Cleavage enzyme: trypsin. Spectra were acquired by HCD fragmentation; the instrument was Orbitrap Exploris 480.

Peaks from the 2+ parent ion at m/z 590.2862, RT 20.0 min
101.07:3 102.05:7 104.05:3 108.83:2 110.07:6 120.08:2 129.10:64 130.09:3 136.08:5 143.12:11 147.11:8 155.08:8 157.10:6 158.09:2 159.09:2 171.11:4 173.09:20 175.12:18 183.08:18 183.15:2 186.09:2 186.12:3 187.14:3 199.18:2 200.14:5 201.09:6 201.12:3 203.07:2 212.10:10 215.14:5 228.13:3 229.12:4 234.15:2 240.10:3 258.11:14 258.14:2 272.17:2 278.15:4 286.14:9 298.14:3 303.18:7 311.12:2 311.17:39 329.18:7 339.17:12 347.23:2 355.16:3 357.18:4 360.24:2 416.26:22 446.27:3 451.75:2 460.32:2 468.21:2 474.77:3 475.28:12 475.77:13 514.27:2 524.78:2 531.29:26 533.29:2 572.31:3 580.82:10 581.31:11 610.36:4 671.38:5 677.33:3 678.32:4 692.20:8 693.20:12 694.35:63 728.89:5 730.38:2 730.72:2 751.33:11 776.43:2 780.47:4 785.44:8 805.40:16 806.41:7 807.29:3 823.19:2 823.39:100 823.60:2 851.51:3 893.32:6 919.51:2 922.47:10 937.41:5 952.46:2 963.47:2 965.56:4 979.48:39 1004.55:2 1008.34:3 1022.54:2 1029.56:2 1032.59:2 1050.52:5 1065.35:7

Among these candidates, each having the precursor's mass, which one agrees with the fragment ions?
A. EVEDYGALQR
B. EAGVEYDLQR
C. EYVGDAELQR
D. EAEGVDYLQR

Choice B, EAGVEYDLQR. b and y ions matched in the spectrum: 5 for A, 12 for B, 4 for C and 7 for D.

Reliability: very high, 99%
Matched peaks: 823.39 y6, 129.10 int(GV-CO), 694.35 y5, 979.48 y8, 531.29 y4, 416.26 y3, 173.09 a2, 175.12 y1, 183.08 b2-H2O, 258.11 b3, 339.17 b4-H2O, 922.47 y7, 286.14 int(GVE), 102.05 a1, 303.18 y2, 157.10 int(GV), 201.09 b2, 136.08 Imm-Y, 1050.52 y9, 229.12 int(VE), 357.18 b4, 201.12 int(VE-CO), 677.33 y5-NH3, 101.07 Imm-Q, 228.13 int(AGV), 240.10 b3-H2O, 514.27 y4-NH3, 158.09 y1-NH3, 468.21 b5-H2O
Probably co-isolated: LTNAGLGLHVGK, charge 2, m/z 590.35; its peaks: 147.11 y1, 215.14 b2, 329.18 b3, 610.36 y6, 780.47 y8, 851.51 y9, 965.56 y10